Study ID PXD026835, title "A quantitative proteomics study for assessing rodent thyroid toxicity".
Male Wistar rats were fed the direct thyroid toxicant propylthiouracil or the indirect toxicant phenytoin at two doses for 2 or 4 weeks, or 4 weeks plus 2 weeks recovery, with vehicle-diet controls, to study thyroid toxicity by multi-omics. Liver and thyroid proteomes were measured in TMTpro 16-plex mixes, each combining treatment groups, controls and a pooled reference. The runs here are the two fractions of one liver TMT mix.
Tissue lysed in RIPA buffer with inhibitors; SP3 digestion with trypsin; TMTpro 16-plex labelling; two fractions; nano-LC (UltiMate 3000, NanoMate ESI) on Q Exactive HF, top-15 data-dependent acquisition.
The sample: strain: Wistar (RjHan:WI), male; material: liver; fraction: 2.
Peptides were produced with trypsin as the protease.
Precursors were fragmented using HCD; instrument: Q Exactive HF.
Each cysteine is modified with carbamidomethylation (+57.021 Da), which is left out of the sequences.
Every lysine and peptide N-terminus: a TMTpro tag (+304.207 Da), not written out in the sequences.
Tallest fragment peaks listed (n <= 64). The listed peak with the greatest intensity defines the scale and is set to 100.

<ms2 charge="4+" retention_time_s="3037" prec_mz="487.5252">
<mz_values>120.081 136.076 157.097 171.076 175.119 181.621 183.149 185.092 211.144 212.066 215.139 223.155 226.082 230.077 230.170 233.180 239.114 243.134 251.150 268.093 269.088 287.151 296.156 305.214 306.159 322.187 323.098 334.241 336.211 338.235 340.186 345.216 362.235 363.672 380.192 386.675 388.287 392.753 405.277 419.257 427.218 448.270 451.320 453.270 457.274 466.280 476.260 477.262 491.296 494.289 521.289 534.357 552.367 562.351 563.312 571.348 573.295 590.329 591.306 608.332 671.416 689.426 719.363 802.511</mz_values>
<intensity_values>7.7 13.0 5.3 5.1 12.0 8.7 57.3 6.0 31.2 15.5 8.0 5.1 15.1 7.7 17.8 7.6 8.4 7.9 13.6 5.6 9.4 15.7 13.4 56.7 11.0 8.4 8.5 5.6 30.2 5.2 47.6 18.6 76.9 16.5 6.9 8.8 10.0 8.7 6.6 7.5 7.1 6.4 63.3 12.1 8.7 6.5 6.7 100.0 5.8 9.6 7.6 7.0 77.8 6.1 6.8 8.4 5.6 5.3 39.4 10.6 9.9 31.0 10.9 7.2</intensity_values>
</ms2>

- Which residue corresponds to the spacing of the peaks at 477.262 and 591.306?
  That is a gap of 114.044, so it matches asparagine (N) (residue mass 114.043).

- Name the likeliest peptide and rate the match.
  GDNQSPIELHTK - almost certain, 99%

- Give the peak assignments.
  451.32 -> y1 +K, 552.37 -> y2 +T, 689.43 -> y3 +H, 345.22 -> y3^2, 802.51 -> y4 +L, 466.28 -> y5^2 +E, 571.35 -> y7^2 +PI, 362.24 -> b1 +G, 477.26 -> b2 +D, 591.31 -> b3 +N, 719.36 -> b4 +Q, 534.36 -> y2-H2O, 671.42 -> y3-H2O, 336.21 -> y3-H2O^2, 392.75 -> y4-H2O^2, 457.27 -> y5-H2O^2, 573.30 -> b3-H2O, 334.24 -> a1, 563.31 -> a3, 157.10 -> int. SP-CO, 183.15 -> int. PI-CO, 185.09 -> int. SP, 211.14 -> int. PI, 215.14 -> int. IE-CO, 223.16 -> int. LH-CO, 230.08 -> int. DN, 239.11 -> int. HT, 243.13 -> int. IE, 251.15 -> int. LH, 340.19 -> int. PIE, 380.19 -> int. ELH, 427.22 -> int. SPIE, 453.27 -> int. PIEL, 590.33 -> int. PIELH, 305.21 -> cleaved tag

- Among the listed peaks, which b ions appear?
  b1, b2, b3 and b4.

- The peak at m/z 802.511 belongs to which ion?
  m/z: 802.511 | Ion: y4 | Description: the last 4 residues (LHTK), charge 1+

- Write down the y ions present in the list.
  y1, y2, y3, y4, y5 and y7.